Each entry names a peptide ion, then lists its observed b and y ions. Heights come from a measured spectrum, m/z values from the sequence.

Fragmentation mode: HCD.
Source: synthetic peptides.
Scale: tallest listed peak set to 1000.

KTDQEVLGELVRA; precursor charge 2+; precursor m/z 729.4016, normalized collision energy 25
(246.16;197) = y(2)
(345.18;348) = b(3)
(458.31;185) = y(4)
(602.28;191) = b(5)
(644.37;744) = y(6)
(684.88;585) = b(12)^2
(701.35;363) = b(6)
(757.46;1000) = y(7)
(814.43;408) = b(7)
(856.53;614) = y(8)
(985.57;427) = y(9)
(1113.63;448) = y(10)
(1228.65;362) = y(11)
(1329.70;702) = y(12)

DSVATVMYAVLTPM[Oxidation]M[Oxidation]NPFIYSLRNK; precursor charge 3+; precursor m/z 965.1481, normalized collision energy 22
(203.07;59) = b(2)
(302.13;199) = b(3)
(373.17;180) = b(4)
(474.22;149) = b(5)
(569.32;52) = y(9)^2
(573.29;177) = b(6)
(704.33;149) = b(7)
(821.91;559) = y(13)^2
(872.43;807) = y(14)^2
(928.97;463) = y(15)^2
(938.43;128) = b(9)
(978.51;369) = y(16)^2
(1014.03;432) = y(17)^2
(1037.50;117) = b(10)
(1095.56;520) = y(18)^2
(1150.58;76) = b(11)
(1161.08;1000) = y(19)^2
(1210.61;357) = y(20)^2
(1261.14;344) = y(21)^2
(1296.65;364) = y(22)^2
(1642.81;55) = y(13)

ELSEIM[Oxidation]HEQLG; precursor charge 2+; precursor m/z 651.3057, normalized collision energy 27
(189.12;562) = y(2)
(243.13;435) = b(2)
(317.18;41) = y(3)
(330.17;117) = b(3)
(422.21;43) = y(7)^2
(459.21;86) = b(4)
(493.22;96) = b(8)^2
(530.24;107) = y(9)^2
(557.25;219) = b(9)^2
(572.29;30) = b(5)
(583.28;197) = y(5)
(613.79;88) = b(10)^2
(730.32;346) = y(6)
(843.40;308) = y(7)
(856.39;57) = b(7)
(972.45;203) = y(8)
(985.43;196) = b(8)
(1059.48;1000) = y(9)
(1113.49;521) = b(9)

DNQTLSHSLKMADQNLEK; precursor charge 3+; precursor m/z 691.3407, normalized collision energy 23
(147.11;168) = y(1)
(230.08;251) = b(2)
(276.16;87) = y(2)
(358.14;160) = b(3)
(459.18;190) = b(4)
(474.73;96) = y(8)^2
(538.77;162) = y(9)^2
(562.79;41) = b(10)^2
(572.27;29) = b(5)
(595.32;28) = y(10)^2
(628.31;181) = b(11)^2
(631.34;301) = y(5)
(638.83;151) = y(11)^2
(659.30;33) = b(6)
(663.83;195) = b(12)^2
(707.36;180) = y(12)^2
(721.34;444) = b(13)^2
(746.37;149) = y(6)
(750.88;518) = y(13)^2
(785.37;26) = b(14)^2
(796.36;28) = b(7)
(807.42;575) = y(14)^2
(817.41;236) = y(7)
(842.39;128) = b(15)^2
(857.94;1000) = y(15)^2
(898.93;79) = b(16)^2
(921.97;450) = y(16)^2
(948.45;324) = y(8)
(963.45;200) = b(17)^2
(996.47;185) = b(9)

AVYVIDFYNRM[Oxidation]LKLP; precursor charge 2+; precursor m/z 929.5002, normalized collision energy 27
(116.07;23) = y(1)
(229.15;42) = y(2)
(334.18;209) = b(3)
(433.24;194) = b(4)
(546.33;58) = b(5)
(621.32;59) = b(10)^2
(694.84;78) = b(11)^2
(815.43;64) = b(13)^2
(871.97;1000) = b(14)^2
(1085.53;35) = b(9)
(1312.67;66) = y(10)
(1388.67;36) = b(11)
(1425.76;60) = y(11)
(1501.75;83) = b(12)
(1629.85;36) = b(13)

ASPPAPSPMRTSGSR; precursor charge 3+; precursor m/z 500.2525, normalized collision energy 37
(159.08;23) = b(2)
(175.12;51) = y(1)
(256.13;5) = b(3)
(406.20;10) = y(4)
(446.23;70) = y(8)^2
(489.74;48) = y(9)^2
(507.25;29) = y(5)
(538.27;537) = y(10)^2
(573.79;254) = y(11)^2
(622.31;1000) = y(12)^2
(670.84;101) = y(13)^2
(891.45;6) = y(8)
(1075.53;8) = y(10)

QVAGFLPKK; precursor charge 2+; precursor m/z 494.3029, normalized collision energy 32
(147.11;259) = y(1)
(228.13;134) = b(2)
(275.21;124) = y(2)
(299.17;35) = b(3)
(316.71;26) = y(5)^2
(345.22;77) = y(6)^2
(372.26;1000) = y(3)
(380.74;181) = y(7)^2
(421.25;44) = b(8)^2
(430.27;8) = y(8)^2
(503.26;7) = b(5)
(616.35;11) = b(6)
(632.41;105) = y(5)
(689.43;368) = y(6)
(713.40;8) = b(7)
(760.47;834) = y(7)
(841.49;31) = b(8)
(859.54;70) = y(8)

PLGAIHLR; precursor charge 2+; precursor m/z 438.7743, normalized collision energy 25
(175.12;93) = y(1)
(211.14;337) = b(2)
(268.17;80) = b(3)
(288.20;29) = y(2)
(333.71;115) = y(6)^2
(339.20;122) = b(4)
(390.25;161) = y(7)^2
(425.26;130) = y(3)
(452.29;26) = b(5)
(538.35;125) = y(4)
(589.35;17) = b(6)
(609.38;58) = y(5)
(666.40;1000) = y(6)
(779.49;262) = y(7)

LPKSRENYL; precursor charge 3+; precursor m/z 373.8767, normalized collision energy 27
(132.10;634) = y(1)
(211.14;118) = b(2)
(295.17;104) = y(2)
(339.24;15) = b(3)
(347.68;25) = y(5)^2
(356.21;67) = b(6)^2
(409.21;13) = y(3)
(413.23;1000) = b(7)^2
(455.24;110) = y(7)^2
(494.76;521) = b(8)^2
(503.77;731) = y(8)^2
(694.35;28) = y(5)
(781.38;423) = y(6)
(825.46;310) = b(7)
(909.48;210) = y(7)

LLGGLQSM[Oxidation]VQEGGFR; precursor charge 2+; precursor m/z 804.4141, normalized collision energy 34
(175.12;654) = y(1)
(227.18;625) = b(2)
(284.20;199) = b(3)
(322.19;101) = y(2)
(341.22;805) = b(4)
(379.21;142) = y(3)
(436.23;824) = y(4)
(454.30;107) = b(5)
(565.27;623) = y(5)
(693.33;1000) = y(6)
(792.40;779) = y(7)
(939.44;270) = y(8)
(1026.47;965) = y(9)
(1154.53;550) = y(10)
(1267.61;85) = y(11)
(1381.65;331) = y(13)